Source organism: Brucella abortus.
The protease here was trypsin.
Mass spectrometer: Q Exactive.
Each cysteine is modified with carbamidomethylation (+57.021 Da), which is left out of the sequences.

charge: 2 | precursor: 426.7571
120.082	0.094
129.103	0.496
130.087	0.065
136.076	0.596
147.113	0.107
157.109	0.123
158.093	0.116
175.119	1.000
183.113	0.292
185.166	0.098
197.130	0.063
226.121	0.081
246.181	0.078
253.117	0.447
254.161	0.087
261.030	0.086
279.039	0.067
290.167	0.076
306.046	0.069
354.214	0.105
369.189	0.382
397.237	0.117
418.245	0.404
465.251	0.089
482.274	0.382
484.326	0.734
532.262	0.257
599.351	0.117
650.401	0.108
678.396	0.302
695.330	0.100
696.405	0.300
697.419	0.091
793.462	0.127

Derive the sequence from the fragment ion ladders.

Given a precursor m/z of 426.7571 and a charge of 2+, the neutral mass equals 851.500 Da.

Stepping through the y ions from the C-terminus, beginning from water plus a proton (19.018):
y1 175.119: +156.101 = R
y 484.326: +309.207 = a gap, left open
y 599.351: +115.025 = D
y 696.405: +97.054 = P
How far from the last y ion to MH+? 156.10 = R

b series, N-terminal residue first, counted from a proton (1.007):
b2 254.161: +253.154 = perhaps P + R (order unknown)
b3 369.189: +115.028 = D
b4 482.274: +113.085 = L/I
b6 678.396: +196.122 = perhaps P + V (order unknown)
(MH+ - H2O) less the final b ion: 156.10 = R

These steps get as far as RPDL<gap 196.122>R, leaving the gaps open. L stands for leucine or isoleucine, which have the same mass.

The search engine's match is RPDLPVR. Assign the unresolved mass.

PV weighs 196.121, for the gap of 196.122.
The whole peptide comes to 851.498 Da, against 851.500 measured.

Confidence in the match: 99%
Explained peaks: 175.119 (y1); 484.326 (y4); 599.351 (y5); 696.405 (y6); 254.161 (b2); 369.189 (b3); 482.274 (b4); 290.167 (b5^2+); 678.396 (b6); 157.109 (y1-18); 158.093 (y1-17); 354.214 (y3-17); 465.251 (b4-17); 650.401 (a6); 418.245 (precursor-17^2+); 197.130 (int. PV)